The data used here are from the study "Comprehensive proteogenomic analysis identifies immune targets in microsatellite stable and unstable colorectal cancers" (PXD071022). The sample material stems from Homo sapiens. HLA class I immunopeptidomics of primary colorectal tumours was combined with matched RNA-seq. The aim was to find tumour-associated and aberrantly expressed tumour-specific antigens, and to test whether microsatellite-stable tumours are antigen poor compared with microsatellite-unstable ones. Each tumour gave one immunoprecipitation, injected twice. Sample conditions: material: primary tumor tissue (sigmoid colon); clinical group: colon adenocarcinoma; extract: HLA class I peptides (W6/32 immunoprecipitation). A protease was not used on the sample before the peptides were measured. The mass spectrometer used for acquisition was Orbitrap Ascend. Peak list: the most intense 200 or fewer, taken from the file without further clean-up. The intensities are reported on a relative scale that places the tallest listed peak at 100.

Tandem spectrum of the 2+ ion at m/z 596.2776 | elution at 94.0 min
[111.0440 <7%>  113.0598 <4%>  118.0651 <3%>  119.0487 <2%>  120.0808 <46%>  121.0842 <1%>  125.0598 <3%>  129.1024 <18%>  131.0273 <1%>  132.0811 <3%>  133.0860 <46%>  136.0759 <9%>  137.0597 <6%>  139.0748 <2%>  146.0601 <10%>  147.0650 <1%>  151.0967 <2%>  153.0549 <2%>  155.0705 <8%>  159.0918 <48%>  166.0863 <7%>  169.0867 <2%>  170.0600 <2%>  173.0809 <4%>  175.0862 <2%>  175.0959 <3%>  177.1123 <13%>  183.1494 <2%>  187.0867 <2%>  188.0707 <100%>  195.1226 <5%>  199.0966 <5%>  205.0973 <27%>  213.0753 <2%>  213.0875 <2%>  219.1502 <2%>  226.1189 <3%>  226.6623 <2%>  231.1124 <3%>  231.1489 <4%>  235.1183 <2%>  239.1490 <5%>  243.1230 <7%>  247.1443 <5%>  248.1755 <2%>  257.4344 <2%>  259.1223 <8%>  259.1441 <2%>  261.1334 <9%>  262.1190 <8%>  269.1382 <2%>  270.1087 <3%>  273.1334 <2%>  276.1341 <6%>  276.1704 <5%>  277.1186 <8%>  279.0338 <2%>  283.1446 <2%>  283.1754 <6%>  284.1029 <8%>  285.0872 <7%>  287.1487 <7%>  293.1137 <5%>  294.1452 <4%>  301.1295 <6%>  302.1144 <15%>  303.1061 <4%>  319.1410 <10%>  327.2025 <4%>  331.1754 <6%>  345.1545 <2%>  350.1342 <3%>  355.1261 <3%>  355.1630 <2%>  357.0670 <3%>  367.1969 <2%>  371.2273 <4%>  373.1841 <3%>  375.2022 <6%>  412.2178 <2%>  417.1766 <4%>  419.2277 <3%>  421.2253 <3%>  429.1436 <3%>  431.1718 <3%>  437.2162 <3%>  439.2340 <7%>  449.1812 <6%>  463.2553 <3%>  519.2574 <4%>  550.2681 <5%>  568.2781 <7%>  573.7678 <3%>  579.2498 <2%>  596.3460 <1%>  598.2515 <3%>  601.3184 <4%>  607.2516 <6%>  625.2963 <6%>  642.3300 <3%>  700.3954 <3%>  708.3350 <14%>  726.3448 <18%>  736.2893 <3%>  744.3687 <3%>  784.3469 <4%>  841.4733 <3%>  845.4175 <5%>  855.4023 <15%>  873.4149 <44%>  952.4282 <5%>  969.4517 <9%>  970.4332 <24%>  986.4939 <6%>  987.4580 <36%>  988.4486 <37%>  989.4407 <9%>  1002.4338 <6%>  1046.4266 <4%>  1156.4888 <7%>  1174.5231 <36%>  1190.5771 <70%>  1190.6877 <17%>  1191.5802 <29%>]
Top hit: KFYEGTFNW (0.99)
Modified residues: none
Elemental formula: C59H74N12O15
Calculated mass: 1190.5397 Da
Precursor mass error: +0.8 ppm
Bond coverage: 7 of 8
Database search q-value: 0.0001
From protein: Rho GTPase-activating protein 18 (ARHGAP18, Q8N392)
Location: 383-391
Organism: Homo sapiens
Peak annotations: 120.0808 F immonium | 121.0842 F immonium 13C | 136.0759 Y immonium | 159.0918 W immonium | 187.0867 y(1)-H2O | 205.0973 y(1) | 248.1755 a(2) | 259.1441 b(2)-NH3 | 276.1704 b(2) | 301.1295 y(2)-H2O | 302.1144 y(2)-NH3 | 319.1410 y(2) | 350.1342 YEG internal | 355.1630 b(6)-NH3^2 | 421.2253 b(3)-H2O | 437.2162 b(7)^2 | 439.2340 b(3) | 449.1812 y(3)-NH3 | 550.2681 b(4)-H2O | 568.2781 b(4) | 607.2516 y(5)-NH3 | 625.2963 b(5) | 708.3350 b(6)-H2O | 726.3448 b(6) | 736.2893 y(6)-NH3 | 845.4175 a(7) | 855.4023 b(7)-H2O | 873.4149 b(7) | 969.4517 b(8)-H2O | 970.4332 b(8)-NH3 | 987.4580 b(8) | 1046.4266 y(8)-NH3